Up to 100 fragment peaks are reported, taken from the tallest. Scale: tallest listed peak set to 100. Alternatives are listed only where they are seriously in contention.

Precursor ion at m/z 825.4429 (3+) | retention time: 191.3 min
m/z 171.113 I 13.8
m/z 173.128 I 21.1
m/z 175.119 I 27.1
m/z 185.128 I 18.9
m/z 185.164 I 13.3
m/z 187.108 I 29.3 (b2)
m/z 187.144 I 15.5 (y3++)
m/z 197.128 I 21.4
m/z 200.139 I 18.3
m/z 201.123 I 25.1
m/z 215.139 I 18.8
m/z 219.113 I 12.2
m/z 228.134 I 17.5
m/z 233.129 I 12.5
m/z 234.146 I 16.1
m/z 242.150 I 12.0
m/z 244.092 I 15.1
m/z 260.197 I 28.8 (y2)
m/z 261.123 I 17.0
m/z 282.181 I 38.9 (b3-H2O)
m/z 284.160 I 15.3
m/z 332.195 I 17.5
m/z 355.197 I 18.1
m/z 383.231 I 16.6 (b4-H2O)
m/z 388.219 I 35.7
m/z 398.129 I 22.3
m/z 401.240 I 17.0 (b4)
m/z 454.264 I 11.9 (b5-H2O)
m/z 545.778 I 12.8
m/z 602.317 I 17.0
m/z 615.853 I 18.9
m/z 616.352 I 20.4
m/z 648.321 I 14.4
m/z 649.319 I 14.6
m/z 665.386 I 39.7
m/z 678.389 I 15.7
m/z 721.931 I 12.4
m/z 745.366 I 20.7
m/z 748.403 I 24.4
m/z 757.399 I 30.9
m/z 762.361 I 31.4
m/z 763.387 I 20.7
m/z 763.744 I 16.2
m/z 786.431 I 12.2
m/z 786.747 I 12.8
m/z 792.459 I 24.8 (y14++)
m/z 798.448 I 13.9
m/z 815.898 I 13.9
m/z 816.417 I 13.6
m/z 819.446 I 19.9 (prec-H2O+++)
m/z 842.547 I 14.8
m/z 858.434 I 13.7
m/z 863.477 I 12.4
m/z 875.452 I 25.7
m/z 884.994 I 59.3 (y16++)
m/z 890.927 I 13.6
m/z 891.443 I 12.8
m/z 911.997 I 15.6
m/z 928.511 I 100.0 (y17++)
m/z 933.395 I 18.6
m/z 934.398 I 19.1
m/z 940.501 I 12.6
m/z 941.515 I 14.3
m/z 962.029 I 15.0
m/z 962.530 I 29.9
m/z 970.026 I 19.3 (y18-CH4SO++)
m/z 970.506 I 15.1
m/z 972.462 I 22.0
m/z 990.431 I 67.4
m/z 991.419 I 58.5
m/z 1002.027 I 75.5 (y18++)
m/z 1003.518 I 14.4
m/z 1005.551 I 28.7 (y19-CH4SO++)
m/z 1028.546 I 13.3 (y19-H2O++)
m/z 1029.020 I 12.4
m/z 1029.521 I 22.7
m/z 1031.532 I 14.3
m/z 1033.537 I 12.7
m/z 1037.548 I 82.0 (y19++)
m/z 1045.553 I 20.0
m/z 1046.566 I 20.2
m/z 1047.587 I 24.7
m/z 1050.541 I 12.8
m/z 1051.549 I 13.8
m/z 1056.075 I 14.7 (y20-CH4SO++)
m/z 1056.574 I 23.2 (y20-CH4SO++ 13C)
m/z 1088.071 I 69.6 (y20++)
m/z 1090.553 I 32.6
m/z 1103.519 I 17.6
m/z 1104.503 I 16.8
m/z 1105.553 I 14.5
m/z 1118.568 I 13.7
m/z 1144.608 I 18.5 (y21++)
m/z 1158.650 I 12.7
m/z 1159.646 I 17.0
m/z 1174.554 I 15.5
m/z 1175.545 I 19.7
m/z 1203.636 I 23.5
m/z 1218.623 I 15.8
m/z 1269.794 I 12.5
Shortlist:
1. VSLTAM[Oxidation]SGQANEGELKELNLILK (high)
Modifications: oxidation on M6
Molecular formula: C106H184N28O37S
Mass error: -1.2 ppm
Bond coverage: 9 of 22
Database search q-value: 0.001
Measured neutral mass: 2473.307 Da

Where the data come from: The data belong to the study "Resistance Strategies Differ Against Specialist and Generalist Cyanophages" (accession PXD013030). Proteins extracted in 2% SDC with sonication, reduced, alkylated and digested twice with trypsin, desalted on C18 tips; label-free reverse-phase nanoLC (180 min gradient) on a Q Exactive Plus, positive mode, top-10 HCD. Recorded for this sample: organism: Synechococcus; treatment: cyanophage infection. Protein cleavage by trypsin. Tandem mass spectra were obtained by HCD.